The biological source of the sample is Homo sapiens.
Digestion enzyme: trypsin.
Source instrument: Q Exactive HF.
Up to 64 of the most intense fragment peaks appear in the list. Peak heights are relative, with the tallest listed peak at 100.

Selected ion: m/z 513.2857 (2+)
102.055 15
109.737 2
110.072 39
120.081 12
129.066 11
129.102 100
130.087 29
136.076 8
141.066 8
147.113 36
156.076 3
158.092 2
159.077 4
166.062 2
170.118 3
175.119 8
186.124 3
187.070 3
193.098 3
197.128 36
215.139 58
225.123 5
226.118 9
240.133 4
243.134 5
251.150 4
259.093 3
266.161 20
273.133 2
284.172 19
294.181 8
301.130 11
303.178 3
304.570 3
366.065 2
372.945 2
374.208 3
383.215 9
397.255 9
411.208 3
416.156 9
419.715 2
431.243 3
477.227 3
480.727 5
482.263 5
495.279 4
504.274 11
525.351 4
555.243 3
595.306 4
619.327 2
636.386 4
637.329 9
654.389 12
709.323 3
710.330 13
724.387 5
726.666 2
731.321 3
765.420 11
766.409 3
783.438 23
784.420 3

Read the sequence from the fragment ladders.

With a charge of 2+, the precursor at m/z 513.2857 amounts to 1024.557 Da as a neutral molecule.

y ladder from the C-terminus, baseline water + proton = 19.018:
y1 147.113: +128.095 = K
y2 284.172: +137.059 = H
y3 397.255: +113.083 = L/I
y4 525.351: +128.096 = K
y5 654.389: +129.038 = E
y6 783.438: +129.049 = E
Subtract the last y ion from the whole peptide (MH+): 242.13 = a gap that fits E + L/I, or K + N (order open)

Putting the steps together: [242.13]EEKLHK. This is not a full sequence. I and L are not distinguished.

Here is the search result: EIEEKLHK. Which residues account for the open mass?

- EI: calculated 242.127, observed 242.13
Calculated mass 1024.555 Da; observed 1024.557 Da.

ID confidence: near certain
Ions assigned: 147.11 [y1]; 284.17 [y2]; 397.26 [y3]; 525.35 [y4]; 654.39 [y5]; 783.44 [y6]; 243.13 [b2]; 129.10 [y1-H2O]; 130.09 [y1-NH3]; 266.16 [y2-H2O]; 636.39 [y5-H2O]; 765.42 [y6-H2O]; 766.41 [y6-NH3]; 383.22 [y6-H2O(2+)]; 225.12 [b2-H2O]; 724.39 [b6-H2O]; 102.06 [a1]; 215.14 [a2]; 251.15 [int(LH)]; 259.09 [int(EE)]; 110.07 [Imm-H]